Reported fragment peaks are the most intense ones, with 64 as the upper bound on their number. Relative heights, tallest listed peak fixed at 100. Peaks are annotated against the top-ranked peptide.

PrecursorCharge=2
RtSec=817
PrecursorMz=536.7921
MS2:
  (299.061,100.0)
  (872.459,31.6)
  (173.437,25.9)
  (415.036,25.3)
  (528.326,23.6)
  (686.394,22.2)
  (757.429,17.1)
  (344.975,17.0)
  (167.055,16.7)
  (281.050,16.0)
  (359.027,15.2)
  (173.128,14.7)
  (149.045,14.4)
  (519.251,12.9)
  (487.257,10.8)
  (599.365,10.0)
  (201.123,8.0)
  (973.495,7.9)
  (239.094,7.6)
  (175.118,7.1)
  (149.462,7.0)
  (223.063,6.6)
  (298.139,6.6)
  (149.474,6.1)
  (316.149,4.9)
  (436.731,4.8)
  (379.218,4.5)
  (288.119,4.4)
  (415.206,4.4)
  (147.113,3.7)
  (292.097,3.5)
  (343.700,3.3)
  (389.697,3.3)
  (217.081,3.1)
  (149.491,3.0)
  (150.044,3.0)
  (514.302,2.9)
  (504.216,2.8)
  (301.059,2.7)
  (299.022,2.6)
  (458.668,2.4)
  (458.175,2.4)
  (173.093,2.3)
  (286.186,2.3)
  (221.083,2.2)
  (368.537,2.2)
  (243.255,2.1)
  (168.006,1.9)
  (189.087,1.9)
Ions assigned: 175.12: y1 +R | 528.33: y4 +PQK | 599.37: y5 +A | 686.39: y6 +S | 343.70: y6²⁺ | 757.43: y7 +A | 379.22: y7²⁺ | 872.46: y8 +D | 436.73: y8²⁺ | 973.50: y9 +T | 487.26: y9²⁺ | 201.12: b2 +VT | 316.15: b3 +D | 286.19: y2-NH3 | 298.14: b3-H2O | 173.13: a2 | 288.12: internal TDA
Matches:
- VTDASAPQKR	99%
Modified residues: none | Theoretical neutral mass: 1071.5673 Da | Precursor error: +2.2 ppm | Matched intensity: 36% | Bond coverage: 7 of 9 | Protein's organism: Clostridioides difficile | Observed mass: 1071.570 Da

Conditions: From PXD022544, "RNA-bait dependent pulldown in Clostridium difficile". The sample comes from Clostridioides difficile 630. RNA-binding proteins of Clostridium difficile strain 630 were captured from cell lysate with biotinylated bait RNAs on streptavidin beads and identified by mass spectrometry. Recorded for this sample: strain: 630; material: cell lysate; extract: RNA-bait pull-down eluate (streptavidin beads). Proteins were digested with trypsin. Acquisition: HCD on Orbitrap Fusion.